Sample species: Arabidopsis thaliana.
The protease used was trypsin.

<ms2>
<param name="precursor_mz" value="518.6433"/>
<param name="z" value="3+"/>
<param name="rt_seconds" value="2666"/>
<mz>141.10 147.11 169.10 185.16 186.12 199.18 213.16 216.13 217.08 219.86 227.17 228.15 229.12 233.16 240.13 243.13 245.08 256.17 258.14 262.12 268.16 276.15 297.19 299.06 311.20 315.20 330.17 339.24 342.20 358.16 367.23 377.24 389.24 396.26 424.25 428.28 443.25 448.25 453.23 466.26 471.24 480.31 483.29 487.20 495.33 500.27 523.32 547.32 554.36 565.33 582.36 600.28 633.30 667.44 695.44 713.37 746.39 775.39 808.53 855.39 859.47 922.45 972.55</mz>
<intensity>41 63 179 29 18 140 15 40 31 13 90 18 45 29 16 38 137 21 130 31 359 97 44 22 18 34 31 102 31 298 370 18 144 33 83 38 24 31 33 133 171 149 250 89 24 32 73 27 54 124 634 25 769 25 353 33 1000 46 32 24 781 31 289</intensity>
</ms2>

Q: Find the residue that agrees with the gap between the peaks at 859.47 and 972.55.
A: Peak-to-peak difference 113.08; matches leucine or isoleucine (L/I), residue mass 113.08.

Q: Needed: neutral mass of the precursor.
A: The m/z less the proton mass (1.00728), all multiplied by 3, is 1552.908 Da.

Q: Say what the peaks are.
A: 147.11: y1, 276.15: y2, 389.24: y3, 633.30: y5, 746.39: y6, 859.47: y7, 972.55: y8, 216.13: b2, 483.29: b5, 582.36: b6, 695.44: b7, 808.53: b8, 258.14: y2-18, 500.27: y4-18, 466.26: b5-17, 565.33: b6-17, 396.26: b8-17^2, 554.36: a6, 667.44: a7, 141.10: internal PA-28, 169.10: internal PA, 199.18: internal IL-28, 217.08: internal DE-28, 227.17: internal IL, 229.12: internal ID, 243.13: internal EL, 245.08: internal DE, 268.16: internal PAV, 297.19: internal KPA, 342.20: internal LID, 358.16: internal IDE, 367.23: internal PAVV, 471.24: internal LIDE, 480.31: internal PAVVI, 487.20: internal DELE

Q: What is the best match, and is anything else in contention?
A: SKPAVVILIDELEK (very high, 99%)

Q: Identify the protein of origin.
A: (thale cress) hypothetical protein (At1g27090, A0A178W3A8), residues 55 to 68 (not unique: other genes encoding it, 1).